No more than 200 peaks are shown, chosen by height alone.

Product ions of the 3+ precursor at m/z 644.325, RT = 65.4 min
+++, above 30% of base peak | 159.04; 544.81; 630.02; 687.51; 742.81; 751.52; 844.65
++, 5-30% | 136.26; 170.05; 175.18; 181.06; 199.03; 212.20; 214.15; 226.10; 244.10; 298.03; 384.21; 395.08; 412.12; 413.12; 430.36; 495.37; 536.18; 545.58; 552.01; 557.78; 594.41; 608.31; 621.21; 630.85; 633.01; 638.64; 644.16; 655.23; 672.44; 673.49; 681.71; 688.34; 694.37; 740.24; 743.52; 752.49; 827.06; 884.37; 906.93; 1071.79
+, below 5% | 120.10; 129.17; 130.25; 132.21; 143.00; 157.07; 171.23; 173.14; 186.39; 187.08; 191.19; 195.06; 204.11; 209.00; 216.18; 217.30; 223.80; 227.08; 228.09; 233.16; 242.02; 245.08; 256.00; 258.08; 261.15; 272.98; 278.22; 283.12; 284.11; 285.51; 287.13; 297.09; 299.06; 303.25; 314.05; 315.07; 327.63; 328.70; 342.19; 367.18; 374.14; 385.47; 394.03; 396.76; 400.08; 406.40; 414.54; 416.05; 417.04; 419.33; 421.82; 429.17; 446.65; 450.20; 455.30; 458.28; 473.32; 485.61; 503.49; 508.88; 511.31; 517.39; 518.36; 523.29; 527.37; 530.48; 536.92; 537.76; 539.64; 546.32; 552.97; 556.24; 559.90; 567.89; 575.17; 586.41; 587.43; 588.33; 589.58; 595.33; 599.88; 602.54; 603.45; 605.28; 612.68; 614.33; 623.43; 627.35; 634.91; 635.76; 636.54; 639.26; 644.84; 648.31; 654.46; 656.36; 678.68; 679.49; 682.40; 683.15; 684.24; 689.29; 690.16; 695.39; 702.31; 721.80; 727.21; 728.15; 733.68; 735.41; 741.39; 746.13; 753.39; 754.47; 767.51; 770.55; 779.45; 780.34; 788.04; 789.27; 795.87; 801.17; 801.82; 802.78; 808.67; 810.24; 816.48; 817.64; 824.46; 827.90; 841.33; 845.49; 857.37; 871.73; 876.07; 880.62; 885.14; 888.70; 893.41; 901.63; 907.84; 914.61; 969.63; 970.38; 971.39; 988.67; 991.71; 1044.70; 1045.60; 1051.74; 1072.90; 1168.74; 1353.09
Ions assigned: y12(2+) at 687.51 | y9(2+) at 544.81 | y14(2+) at 844.65 | y11(2+) at 630.02 | y13(2+) at 751.52 | imm W at 159.04 | p-H2O(3+) at 638.64 | y10(2+) at 594.41 | b3-H2O at 412.12 | b9(2+) at 552.01 | b2 at 244.10 | y6 at 672.44 | b5-H2O or y6-NH3 at 655.23 | y1 at 175.18 | b2-H2O at 226.10 | y3 at 419.33 | y4 at 518.36
Best hit: ENWQDAVPYRPGVMIR
Reliability: confident
PTMs: none
Molecular formula: C86H131N25O24S
Calculated mass: 1929.9520 Da
Matched intensity: 43%
Cleavages seen: 11 of 15
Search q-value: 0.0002
Measured neutral mass: 1929.953 Da
Residues whose order the peaks leave open: E1-N2, P8-Y9, P11-G12, M14-I15

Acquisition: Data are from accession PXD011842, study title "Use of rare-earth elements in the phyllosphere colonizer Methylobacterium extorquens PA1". Species sampled: Methylorubrum extorquens PA1. The sample: strain: PA1; material: bacterial cells. The enzyme used for digestion was trypsin. Instrument and fragmentation method: Orbitrap Fusion, HCD. MS2 resolution: low (0.5 m/z tolerance).